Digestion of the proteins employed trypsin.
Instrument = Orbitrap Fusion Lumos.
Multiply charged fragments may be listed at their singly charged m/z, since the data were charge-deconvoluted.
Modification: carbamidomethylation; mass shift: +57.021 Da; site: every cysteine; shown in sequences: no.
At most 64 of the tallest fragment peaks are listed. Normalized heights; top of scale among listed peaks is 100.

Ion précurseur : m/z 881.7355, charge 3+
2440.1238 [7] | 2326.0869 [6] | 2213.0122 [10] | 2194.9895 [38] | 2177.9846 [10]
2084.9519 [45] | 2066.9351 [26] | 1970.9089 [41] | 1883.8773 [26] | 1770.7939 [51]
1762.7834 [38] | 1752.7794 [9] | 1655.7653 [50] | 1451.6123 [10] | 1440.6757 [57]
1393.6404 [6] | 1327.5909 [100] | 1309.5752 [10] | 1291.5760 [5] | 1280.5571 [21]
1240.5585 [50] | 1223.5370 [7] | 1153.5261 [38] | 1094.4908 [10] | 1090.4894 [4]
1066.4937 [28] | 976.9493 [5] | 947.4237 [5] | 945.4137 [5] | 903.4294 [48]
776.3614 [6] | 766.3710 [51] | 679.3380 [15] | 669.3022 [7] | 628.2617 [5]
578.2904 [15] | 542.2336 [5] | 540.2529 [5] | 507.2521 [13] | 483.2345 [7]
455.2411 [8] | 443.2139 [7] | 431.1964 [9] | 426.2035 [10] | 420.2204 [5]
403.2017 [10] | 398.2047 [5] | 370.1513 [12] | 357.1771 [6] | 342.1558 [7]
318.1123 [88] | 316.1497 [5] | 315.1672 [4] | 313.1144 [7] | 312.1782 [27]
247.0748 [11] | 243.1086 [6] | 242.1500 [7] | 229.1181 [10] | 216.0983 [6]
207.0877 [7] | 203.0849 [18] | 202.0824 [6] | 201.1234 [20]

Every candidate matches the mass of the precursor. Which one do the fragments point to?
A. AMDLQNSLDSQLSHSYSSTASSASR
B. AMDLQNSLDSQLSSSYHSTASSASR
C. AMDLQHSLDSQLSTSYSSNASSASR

Option: B; peptide: AMDLQNSLDSQLSSSYHSTASSASR. The counts of b and y ions that match are 18 for A, 21 for B and 9 for C.

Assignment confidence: near certain
Ion assignments:
420.2204,y4
507.2521,y5
578.2904,y6
679.3380,y7
766.3710,y8
903.4294,y9
1066.4937,y10
1153.5261,y11
1240.5585,y12
1327.5909,y13
1440.6757,y14
1655.7653,y16
1770.7939,y17
1883.8773,y18
1970.9089,y19
2084.9519,y20
2213.0122,y21
2326.0869,y22
203.0849,b2
318.1123,b3
431.1964,b4
443.2139,y9-18(2+)
1223.5370,y12-17
1309.5752,y13-18
776.3614,y15-17(2+)
1752.7794,y17-18
976.9493,y19-18(2+)
2066.9351,y20-18
2194.9895,y21-18
542.2336,b5-17
403.2017,a4
201.1234,internal SL
202.0824,internal NS
216.0983,internal SQ
229.1181,internal DL
242.1500,internal LQ
243.1086,internal QN
247.0748,internal MD
315.1672,internal NSL
316.1497,internal SLD
357.1771,internal DLQ